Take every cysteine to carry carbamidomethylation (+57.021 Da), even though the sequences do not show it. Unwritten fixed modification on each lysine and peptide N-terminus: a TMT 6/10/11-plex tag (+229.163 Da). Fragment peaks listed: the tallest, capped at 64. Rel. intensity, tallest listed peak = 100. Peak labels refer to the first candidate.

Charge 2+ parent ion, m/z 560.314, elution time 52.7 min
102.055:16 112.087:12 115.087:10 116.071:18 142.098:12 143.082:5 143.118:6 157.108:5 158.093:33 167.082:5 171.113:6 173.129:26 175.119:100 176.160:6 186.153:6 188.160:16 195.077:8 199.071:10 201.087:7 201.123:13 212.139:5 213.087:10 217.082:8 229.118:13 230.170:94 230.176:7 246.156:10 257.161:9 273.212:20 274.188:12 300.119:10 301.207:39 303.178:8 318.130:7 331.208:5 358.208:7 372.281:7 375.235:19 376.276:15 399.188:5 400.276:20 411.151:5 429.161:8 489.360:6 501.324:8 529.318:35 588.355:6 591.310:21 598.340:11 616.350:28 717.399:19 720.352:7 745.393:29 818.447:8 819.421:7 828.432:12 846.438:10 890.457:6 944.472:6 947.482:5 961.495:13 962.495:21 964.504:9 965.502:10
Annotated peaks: 102.055 [imm E], 112.087 [imm R-NH3], 157.108 [y1-H2O], 158.093 [y1-NH3], 173.129 [int TV-CO], 175.119 [y1], 199.071 [int ES-H2O], 201.123 [int TV], 217.082 [int ES], 229.118 [int VE], 230.170 [whole tag], 257.161 [y2-NH3], 273.212 [a1], 274.188 [y2], 300.119 [int SET-H2O], 301.207 [b1], 318.130 [int SET], 358.208 [y3-NH3], 372.281 [a2], 375.235 [y3], 400.276 [b2], 501.324 [a3], 529.318 [b3], 588.355 [a4], 591.310 [y5], 598.340 [b4-H2O], 616.350 [b4], 717.399 [a5], 720.352 [y6], 745.393 [b5], 818.447 [a6], 819.421 [y7], 828.432 [b6-H2O], 846.438 [b6]
Peptide call: AVESETVR
ID confidence: 0.99
Molecular formula: C44[13C]4H83N12[15N]O17
Monoisotopic mass: 1118.6134 Da
Explained intensity: 72%
Backbone bonds with an ion: 7 of 7
Protein match: E3 ubiquitin-protein ligase Bre1 (Bre1, Q9VRP9)
Species: Drosophila melanogaster

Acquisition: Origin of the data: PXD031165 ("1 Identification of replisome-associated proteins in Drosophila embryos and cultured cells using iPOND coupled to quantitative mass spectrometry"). This sample is of Drosophila melanogaster origin. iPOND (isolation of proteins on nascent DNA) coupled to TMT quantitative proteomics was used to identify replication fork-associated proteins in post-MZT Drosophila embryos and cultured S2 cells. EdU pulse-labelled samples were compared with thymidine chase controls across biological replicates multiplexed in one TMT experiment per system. Sample conditions: material: whole embryos; time: 3-5 h after egg laying (post-MZT); extract: iPOND streptavidin pull-down of EdU-labelled nascent chromatin; multiplexed conditions: EdU pulse and thymidine chase replicates. The digest was prepared with trypsin. Fragmentation was carried out by HCD.